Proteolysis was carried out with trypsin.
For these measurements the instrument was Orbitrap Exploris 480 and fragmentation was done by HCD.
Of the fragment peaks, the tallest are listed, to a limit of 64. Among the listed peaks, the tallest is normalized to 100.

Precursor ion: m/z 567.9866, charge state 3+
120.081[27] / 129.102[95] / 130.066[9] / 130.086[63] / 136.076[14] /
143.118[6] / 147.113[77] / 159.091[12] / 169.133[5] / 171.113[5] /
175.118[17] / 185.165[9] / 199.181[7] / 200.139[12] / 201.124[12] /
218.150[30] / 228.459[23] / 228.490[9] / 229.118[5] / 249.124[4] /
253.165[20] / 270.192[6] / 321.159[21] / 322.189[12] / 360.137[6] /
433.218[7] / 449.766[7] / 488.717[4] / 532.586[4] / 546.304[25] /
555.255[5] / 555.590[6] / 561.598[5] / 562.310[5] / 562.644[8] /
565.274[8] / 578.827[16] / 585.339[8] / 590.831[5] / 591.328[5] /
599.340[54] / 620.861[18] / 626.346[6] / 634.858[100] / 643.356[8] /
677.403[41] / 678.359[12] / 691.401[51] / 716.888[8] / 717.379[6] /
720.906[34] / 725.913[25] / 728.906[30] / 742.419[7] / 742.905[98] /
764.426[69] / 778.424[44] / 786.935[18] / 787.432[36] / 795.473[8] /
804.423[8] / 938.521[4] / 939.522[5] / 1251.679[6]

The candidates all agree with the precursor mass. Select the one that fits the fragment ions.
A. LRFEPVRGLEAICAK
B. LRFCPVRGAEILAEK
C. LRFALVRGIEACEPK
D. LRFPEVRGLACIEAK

A = LRFEPVRGLEAICAK.

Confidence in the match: 99%
Labelled peaks: 120.081 -> imm. F, 129.102 -> y1-H2O, 130.086 -> y1-NH3, 143.118 -> internal GL-CO, 147.113 -> y1, 171.113 -> internal GL, 200.139 -> y2-H2O, 201.124 -> y2-NH3, 218.150 -> y2, 253.165 -> b2-NH3, 270.192 -> b2, 321.159 -> y3, 433.218 -> internal RFE, 449.766 -> b7^2+, 546.304 -> b4, 562.310 -> p-NH3^3+, 562.644 -> p-NH3^3+ iso1, 578.827 -> y11^2+, 590.831 -> b10-NH3^2+, 591.328 -> b10-NH3^2+ iso1, 599.340 -> b10^2+, 626.346 -> b11-NH3^2+, 634.858 -> b11^2+, 643.356 -> b5, 691.401 -> b12^2+, 716.888 -> y13^2+, 742.419 -> b6, 742.905 -> b13^2+, 778.424 -> b14^2+, 804.423 -> y8, 938.521 -> b8-NH3, 939.522 -> b8-NH3 iso1, 1251.679 -> b11-NH3